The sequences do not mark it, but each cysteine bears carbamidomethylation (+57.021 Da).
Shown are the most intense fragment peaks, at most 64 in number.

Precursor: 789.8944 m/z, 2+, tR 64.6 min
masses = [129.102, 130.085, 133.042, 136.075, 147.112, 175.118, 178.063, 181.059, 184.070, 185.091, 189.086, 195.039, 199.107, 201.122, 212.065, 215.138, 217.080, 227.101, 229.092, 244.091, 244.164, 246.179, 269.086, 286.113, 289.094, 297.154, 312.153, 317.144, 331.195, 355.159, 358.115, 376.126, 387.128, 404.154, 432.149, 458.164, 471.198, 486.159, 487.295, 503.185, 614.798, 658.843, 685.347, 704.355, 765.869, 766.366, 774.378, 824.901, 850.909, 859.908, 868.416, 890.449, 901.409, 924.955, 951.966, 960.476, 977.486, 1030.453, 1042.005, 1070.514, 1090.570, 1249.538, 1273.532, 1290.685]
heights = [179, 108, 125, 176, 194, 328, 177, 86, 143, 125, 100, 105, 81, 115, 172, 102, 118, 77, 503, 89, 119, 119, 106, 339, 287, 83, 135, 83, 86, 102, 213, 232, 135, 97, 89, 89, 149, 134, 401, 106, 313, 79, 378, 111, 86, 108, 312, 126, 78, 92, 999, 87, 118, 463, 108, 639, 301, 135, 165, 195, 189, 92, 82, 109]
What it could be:
1. CQSLLSVSGSAQDVK, probability 99%
PTMs: only the fixed ones
Elemental formula: C64H111N19O25S
Theoretical neutral mass: 1577.7719 Da
Error: +1.5 ppm
Explained intensity: 21%
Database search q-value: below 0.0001
From protein: Ring finger protein 31 (RNF31, A0A671YEL0)
Protein positions: 17-31
Taxon: Sparus aurata
Neutral mass: 1577.774 Da
Marked peaks: [(129.102, "y1-H2O+"), (130.085, "y1-NH3+"), (133.042, "a1+"), (147.112, "y1+"), (246.179, "y2+"), (289.094, "b2+"), (358.115, "b3-H2O+"), (376.126, "b3+"), (471.198, "b4-H2O+"), (704.355, "y7+"), (890.449, "y9+"), (977.486, "y10+"), (1090.570, "y11+"), (1290.685, "y13+")]

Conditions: The sample comes from Sparus aurata. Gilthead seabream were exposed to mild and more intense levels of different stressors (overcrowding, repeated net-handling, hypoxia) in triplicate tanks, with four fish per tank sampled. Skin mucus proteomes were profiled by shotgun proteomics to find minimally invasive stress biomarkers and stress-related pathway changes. Skin mucus diluted, solubilised with DTT/EDTA buffer, cleaned up with a 2D clean-up kit, SP3 preparation, trypsin/LysC digestion; nanoLC C18 (50 cm) on Q Exactive, positive DDA top-10 HCD. Sample conditions: material: skin mucus; treatment: hypoxia. The proteins had been digested by trypsin. The instrument was Q Exactive.